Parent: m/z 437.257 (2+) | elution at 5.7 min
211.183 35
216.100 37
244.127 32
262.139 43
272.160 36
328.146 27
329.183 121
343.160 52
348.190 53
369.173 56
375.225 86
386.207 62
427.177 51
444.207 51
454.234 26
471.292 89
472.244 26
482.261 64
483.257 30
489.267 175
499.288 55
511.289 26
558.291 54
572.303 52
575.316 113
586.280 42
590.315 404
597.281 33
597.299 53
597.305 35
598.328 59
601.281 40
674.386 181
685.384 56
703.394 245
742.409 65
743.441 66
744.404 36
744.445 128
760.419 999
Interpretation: IGLTNLDK, secure, 99%
Modifications: none | Molecular formula: C38H68N10O13 | Intensity explained: 68% | Backbone bonds with an ion: 6 of 7 | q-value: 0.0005 | Observed mass: 872.499 Da
What each peak is:
211.183 35 unknown
216.100 37 unknown
244.127 32 y2-H2O+
262.139 43 y2+
272.160 36 int(GLT)
328.146 27 unknown
329.183 121 int(LTN)
343.160 52 int(NLD)
348.190 53 unknown
369.173 56 unknown
375.225 86 y3+
386.207 62 unknown
427.177 51 unknown
444.207 51 int(TNLD)
454.234 26 unknown
471.292 89 a5+
472.244 26 y4-NH3+
482.261 64 b5-NH3+
483.257 30 unknown
489.267 175 y4+
499.288 55 b5+
511.289 26 unknown
558.291 54 unknown
572.303 52 y5-H2O+
575.316 113 unknown
586.280 42 unknown
590.315 404 y5+
597.281 33 unknown
597.299 53 unknown
597.305 35 unknown
598.328 59 unknown
601.281 40 unknown
674.386 181 unknown
685.384 56 y6-H2O+
703.394 245 y6+
742.409 65 y7-H2O+
743.441 66 unknown
744.404 36 unknown
744.445 128 unknown
760.419 999 y7+

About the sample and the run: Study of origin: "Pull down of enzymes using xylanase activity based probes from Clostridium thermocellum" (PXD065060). The sample under study is from Acetivibrio thermocellus DSM 2360. Conditions of this sample: strain: DSM 2360; material: secretome; medium: MTC medium with cellobiose. The digest was prepared with trypsin. The spectra were recorded on timsTOF HT.